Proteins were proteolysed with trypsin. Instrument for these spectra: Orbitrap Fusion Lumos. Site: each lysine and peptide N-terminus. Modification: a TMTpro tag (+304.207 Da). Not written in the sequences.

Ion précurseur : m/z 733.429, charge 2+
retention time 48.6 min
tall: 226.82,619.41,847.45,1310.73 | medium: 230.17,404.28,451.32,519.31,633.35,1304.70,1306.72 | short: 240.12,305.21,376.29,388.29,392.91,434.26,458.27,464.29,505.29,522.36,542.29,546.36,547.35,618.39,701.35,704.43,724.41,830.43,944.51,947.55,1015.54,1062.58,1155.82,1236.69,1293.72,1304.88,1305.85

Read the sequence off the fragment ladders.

In neutral form, the 2+ precursor at m/z 733.429 has a mass of 1464.843 Da.

y ladder as read from the C-terminus, with water plus a proton (19.018) as the base:
y1 451.32: +432.30 = K(+304.21)
y2 522.36: +71.04 = A
y3 619.41: +97.05 = P
y ion 947.55: +328.14 = a gap, not read here
y ion 1062.58: +115.03 = a gap consistent with D
Mass difference, last y ion to MH+: 403.27 = V with the terminal +304.21

The b ions, taken from the N-terminus, build up from a proton (1.007):
b1 404.28: +403.27 = V with the terminal +304.21
b2 519.31: +115.03 = a gap consistent with D
b3 633.35: +114.04 = N
b5 847.45: +214.10 = a gap that fits D + V (order open)
b6 944.51: +97.06 = P
b7 1015.54: +71.03 = A
Difference between MH+ less water and the last b ion: 432.30 = K(+304.21)

Together the steps give V[gap 115.03]N[gap 214.10]PAK, with each open stretch written as its mass.

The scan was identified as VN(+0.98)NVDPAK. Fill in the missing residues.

115.03: N(+0.98), 115.027 by calculation
214.10: VD, 214.095 by calculation
Calculated mass 1464.843 Da; observed 1464.843 Da.

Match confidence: 99%
Fragment annotation: 619.41: y3+, 847.45: b5+, 451.32: y1+, 519.31: b2+, 404.28: b1+, 633.35: b3+, 305.21: intact tag, 947.55: y6+, 1062.58: y7+, 376.29: a1+, 522.36: y2+, 1015.54: b7+, 830.43: b5-NH3+, 944.51: b6+